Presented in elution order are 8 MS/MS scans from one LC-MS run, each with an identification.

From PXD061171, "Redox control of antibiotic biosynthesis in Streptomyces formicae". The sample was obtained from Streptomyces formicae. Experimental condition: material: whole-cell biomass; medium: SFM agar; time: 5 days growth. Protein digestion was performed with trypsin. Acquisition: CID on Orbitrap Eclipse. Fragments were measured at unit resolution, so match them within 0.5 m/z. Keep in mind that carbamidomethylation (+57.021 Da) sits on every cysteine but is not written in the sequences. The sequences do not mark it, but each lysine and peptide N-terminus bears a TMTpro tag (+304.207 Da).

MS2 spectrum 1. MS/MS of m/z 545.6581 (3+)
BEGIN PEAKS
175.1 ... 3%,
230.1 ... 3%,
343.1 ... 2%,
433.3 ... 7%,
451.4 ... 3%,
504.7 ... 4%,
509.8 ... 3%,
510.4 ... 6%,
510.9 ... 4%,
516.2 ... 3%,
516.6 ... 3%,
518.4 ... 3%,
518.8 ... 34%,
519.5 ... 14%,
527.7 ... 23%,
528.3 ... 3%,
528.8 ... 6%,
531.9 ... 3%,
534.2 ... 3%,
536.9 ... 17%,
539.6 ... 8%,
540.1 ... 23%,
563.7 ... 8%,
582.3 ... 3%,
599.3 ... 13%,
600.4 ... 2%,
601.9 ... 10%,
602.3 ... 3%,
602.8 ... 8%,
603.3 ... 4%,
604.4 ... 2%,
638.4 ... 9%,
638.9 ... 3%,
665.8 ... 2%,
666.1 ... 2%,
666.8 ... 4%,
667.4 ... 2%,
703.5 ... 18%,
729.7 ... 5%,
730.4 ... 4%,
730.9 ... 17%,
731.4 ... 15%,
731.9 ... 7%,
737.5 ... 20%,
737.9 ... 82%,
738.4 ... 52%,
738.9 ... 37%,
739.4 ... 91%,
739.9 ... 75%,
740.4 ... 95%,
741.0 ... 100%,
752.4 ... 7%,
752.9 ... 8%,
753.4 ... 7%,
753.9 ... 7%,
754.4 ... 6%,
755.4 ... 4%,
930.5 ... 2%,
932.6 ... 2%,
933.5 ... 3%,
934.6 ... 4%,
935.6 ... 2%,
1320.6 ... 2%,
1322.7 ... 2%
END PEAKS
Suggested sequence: QGNKPAAGQR
Certainty: strong
Peak annotations: y1 175.1; y3-NH3 343.1; b1 433.3; y7(2+) 516.6; b4(2+) 518.8; prec-H2O(3+) 540.1; y6 599.3; y6 13C 600.4; y9(2+) 601.9; b7(2+) 638.4; b9(2+) 730.9

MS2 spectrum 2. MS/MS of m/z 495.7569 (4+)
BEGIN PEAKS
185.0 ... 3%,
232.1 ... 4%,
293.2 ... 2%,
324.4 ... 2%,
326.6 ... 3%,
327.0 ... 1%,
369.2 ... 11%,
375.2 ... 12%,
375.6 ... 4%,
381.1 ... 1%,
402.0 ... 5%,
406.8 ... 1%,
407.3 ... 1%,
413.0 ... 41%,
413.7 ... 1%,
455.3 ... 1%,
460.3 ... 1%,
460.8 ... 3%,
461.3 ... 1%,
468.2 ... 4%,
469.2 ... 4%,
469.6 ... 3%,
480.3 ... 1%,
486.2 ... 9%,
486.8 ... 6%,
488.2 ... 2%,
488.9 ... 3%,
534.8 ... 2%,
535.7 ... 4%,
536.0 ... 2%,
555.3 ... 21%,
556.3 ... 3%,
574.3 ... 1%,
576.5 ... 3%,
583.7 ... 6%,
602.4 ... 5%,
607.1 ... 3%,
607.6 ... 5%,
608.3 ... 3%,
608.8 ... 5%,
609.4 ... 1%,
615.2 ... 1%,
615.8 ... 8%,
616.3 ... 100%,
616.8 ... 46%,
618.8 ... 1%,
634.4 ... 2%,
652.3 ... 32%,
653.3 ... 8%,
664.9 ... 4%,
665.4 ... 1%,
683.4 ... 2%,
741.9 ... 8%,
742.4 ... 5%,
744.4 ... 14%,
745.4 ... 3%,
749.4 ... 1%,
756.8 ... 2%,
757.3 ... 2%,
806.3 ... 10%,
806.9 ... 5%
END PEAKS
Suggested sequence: YFEARPYPPGEHGR
Certainty: very strong
Peak annotations: y2 232.1; y3 369.2; y7(2+) 375.2; y11(3+) 413.0; b1 468.2; b5(2+) 486.2; y5 555.3; y5 13C 556.3; b7(2+) 616.3; y6-H2O 634.4; y6 652.3; y6 13C 653.3; b8(2+) 664.9; y12(2+) 683.4; b10(2+) 741.9; b3 744.4; b3 13C 745.4; y7 749.4; y13(2+) 756.8; b11(2+) 806.3

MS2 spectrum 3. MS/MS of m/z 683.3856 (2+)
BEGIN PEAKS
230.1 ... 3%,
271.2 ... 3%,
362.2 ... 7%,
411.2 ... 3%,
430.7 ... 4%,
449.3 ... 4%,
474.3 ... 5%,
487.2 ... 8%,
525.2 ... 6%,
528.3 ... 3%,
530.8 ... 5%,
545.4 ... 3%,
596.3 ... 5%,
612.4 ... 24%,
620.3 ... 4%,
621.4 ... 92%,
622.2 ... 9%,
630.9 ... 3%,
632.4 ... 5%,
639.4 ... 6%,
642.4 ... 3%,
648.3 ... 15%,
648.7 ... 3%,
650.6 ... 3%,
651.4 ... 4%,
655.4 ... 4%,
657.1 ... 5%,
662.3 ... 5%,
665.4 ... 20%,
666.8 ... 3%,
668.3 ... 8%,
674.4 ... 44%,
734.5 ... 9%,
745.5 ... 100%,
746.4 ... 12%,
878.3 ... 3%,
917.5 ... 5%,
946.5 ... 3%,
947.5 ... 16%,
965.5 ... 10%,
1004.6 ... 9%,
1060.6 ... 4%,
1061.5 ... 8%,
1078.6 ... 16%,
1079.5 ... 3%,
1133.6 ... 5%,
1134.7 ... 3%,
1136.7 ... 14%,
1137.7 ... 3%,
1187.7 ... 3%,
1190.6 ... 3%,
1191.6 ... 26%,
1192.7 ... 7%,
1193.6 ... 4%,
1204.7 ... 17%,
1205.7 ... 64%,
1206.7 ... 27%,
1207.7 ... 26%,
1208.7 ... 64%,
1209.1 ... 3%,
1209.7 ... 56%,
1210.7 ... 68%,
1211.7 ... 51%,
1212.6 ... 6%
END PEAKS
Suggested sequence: GSGDLSGSIIR
Certainty: very strong
Peak annotations: y2-NH3 271.2; b1 362.2; b2 449.3; y5-NH3 528.3; y5 545.4; b4 621.4; b4 13C 622.2; y6 632.4; prec-H2O(2+) 674.4; b5 734.5; y7 745.5; y7 13C 746.4; y9 917.5; b8-H2O 947.5; b8 965.5; y10 1004.6; b9-H2O 1060.6; b9 1078.6; b9 13C 1079.5; b10 1191.6; b10 13C 1192.7

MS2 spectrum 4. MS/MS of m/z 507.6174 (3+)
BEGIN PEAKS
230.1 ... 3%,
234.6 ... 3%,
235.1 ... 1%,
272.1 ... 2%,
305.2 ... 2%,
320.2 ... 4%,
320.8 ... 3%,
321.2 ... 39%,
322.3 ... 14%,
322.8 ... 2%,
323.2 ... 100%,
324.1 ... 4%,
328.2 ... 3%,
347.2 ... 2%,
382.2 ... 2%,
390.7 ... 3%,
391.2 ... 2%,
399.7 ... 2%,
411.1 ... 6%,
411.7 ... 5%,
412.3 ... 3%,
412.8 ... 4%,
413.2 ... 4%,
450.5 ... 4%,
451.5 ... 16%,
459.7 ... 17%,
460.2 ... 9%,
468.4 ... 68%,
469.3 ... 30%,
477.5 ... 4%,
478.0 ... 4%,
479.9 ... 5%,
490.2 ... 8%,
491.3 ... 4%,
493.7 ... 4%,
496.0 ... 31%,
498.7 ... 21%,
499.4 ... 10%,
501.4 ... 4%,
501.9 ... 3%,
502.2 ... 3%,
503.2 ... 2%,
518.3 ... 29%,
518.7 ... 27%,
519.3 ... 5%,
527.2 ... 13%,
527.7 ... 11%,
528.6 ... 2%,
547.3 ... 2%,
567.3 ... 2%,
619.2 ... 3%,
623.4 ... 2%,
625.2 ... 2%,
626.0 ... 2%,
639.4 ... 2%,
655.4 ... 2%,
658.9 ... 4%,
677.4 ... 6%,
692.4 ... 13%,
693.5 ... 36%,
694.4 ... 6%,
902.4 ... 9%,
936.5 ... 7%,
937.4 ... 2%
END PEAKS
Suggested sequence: TTWSSSVPVPR
Certainty: very strong
Peak annotations: y4 468.4; y9-H2O(2+) 498.7; b7-H2O(2+) 518.3; b7(2+) 527.2; y5 567.3; b3 693.5; b3 13C 694.4; b6-H2O 936.5; b6-H2O 13C 937.4

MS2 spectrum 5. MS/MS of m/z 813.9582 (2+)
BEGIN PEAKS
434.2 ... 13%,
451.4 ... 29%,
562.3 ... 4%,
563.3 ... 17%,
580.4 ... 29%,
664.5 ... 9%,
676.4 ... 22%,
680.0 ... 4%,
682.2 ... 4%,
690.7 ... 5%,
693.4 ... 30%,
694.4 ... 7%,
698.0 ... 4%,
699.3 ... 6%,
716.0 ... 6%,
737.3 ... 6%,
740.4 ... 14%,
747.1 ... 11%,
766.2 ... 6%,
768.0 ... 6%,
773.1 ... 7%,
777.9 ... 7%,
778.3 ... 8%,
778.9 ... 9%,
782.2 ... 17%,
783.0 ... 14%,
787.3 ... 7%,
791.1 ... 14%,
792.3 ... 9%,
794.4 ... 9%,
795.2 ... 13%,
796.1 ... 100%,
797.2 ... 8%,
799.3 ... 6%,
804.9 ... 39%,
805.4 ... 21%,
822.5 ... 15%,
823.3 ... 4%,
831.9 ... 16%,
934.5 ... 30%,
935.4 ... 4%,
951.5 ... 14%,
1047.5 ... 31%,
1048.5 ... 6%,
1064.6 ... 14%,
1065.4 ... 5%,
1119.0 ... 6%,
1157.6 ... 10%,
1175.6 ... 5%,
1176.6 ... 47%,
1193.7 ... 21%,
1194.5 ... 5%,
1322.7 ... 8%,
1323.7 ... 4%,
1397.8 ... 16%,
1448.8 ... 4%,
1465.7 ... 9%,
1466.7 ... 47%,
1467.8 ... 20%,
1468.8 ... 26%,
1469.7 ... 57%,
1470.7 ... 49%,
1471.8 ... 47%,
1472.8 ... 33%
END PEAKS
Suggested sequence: EELEEIEK
Certainty: very strong
Peak annotations: b1 434.2; y1 451.4; y2-H2O 562.3; b2 563.3; y2 580.4; b3 676.4; y3 693.4; y3 13C 694.4; prec-H2O(2+) 804.9; y4 822.5; b5 934.5; b5 13C 935.4; y5 951.5; b6 1047.5; b6 13C 1048.5; y6 1064.6; y6 13C 1065.4; y7-H2O 1175.6; b7 1176.6; y7 1193.7; y7 13C 1194.5

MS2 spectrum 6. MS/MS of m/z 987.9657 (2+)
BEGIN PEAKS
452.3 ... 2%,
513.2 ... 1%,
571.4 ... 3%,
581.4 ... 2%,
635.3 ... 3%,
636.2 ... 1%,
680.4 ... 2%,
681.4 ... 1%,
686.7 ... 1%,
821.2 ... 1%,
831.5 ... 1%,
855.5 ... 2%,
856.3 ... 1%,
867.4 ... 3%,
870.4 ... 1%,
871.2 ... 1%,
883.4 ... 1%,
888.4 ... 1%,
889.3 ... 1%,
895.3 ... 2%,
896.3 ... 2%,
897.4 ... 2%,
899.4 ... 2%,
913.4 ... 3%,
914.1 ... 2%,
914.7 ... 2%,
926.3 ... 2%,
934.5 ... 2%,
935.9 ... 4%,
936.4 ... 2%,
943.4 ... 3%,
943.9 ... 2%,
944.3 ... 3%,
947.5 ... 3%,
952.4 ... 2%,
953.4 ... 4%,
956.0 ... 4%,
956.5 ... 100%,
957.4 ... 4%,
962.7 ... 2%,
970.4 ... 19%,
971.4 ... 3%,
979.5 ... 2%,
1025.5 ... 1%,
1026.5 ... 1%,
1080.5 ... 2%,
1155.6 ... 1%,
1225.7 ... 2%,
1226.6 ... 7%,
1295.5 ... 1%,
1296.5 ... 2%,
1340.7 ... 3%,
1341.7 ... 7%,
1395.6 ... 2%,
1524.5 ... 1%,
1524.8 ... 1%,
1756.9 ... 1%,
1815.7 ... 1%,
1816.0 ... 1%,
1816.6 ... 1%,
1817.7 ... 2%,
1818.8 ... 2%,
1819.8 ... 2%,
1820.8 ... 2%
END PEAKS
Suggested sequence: FEVSEEEADM[+15.9949]ELAR
Certainty: strong
Peak annotations: y5 635.3; y5 13C 636.2; b3 680.4; b9 1340.7

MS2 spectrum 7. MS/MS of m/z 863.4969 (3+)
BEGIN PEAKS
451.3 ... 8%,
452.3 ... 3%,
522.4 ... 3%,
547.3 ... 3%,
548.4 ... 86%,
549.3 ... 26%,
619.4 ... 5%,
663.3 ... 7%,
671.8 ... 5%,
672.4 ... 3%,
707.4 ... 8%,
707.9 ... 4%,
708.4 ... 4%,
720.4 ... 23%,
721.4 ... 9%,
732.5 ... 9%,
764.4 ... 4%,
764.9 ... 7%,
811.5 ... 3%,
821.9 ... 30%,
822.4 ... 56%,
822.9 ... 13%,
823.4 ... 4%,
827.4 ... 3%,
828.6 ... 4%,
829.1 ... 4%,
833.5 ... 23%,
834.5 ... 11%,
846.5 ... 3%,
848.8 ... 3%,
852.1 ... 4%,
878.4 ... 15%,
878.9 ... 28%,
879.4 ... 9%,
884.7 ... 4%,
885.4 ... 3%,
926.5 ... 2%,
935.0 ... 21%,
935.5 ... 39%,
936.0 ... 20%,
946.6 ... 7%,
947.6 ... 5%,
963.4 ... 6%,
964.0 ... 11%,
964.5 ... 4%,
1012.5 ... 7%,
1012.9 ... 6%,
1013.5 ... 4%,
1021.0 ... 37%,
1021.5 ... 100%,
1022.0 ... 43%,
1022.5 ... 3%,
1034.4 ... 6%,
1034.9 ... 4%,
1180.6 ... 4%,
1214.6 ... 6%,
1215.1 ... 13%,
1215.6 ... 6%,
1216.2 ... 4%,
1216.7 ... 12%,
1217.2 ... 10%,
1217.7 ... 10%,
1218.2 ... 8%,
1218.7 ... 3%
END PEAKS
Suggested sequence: FKEISEANDILGDPK
Certainty: very strong
Peak annotations: y1 451.3; y2 548.4; y2 13C 549.3; y3 663.3; b7(2+) 707.4; y4 720.4; y4 13C 721.4; b8(2+) 764.4; b9(2+) 822.4; y5 833.5; y5 13C 834.5; b10(2+) 878.9; b2 884.7; b11(2+) 935.5; y6 946.6; y6 13C 947.6; b12(2+) 964.0; b13(2+) 1021.5

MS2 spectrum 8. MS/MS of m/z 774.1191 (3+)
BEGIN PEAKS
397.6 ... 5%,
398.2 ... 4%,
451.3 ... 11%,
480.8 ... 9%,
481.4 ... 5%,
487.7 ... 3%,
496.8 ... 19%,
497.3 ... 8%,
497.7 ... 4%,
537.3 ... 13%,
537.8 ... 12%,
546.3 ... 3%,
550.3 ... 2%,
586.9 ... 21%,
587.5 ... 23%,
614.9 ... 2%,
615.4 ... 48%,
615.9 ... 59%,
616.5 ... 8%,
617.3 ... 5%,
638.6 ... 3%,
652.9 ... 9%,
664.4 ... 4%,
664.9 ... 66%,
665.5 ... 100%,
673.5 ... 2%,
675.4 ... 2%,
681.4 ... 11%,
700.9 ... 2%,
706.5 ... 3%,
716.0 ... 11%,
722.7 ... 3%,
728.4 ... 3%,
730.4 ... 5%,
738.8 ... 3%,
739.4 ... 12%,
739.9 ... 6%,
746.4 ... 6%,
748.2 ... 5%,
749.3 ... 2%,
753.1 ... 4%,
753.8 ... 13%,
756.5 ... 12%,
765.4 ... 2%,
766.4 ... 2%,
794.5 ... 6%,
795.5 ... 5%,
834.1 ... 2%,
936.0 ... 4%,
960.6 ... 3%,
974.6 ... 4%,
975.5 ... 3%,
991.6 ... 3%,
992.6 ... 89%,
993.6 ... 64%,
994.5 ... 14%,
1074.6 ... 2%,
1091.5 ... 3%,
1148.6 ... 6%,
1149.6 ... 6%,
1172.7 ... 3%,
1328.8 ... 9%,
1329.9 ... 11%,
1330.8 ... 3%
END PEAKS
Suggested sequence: DLAGTVVLVGVPTPDMK
Certainty: strong
Peak annotations: y1 451.3; b7(2+) 480.8; y6(2+) 496.8; b8(2+) 537.3; y7(2+) 546.3; b9(2+) 586.9; b10(2+) 615.4; b11(2+) 664.9; y11(2+) 730.4; y4 794.5; b7 960.6; y6-H2O 974.6; y6 992.6; y6 13C 993.6; y7-NH3 1074.6; y7 1091.5; y8 1148.6; b9 1172.7; b11 1328.8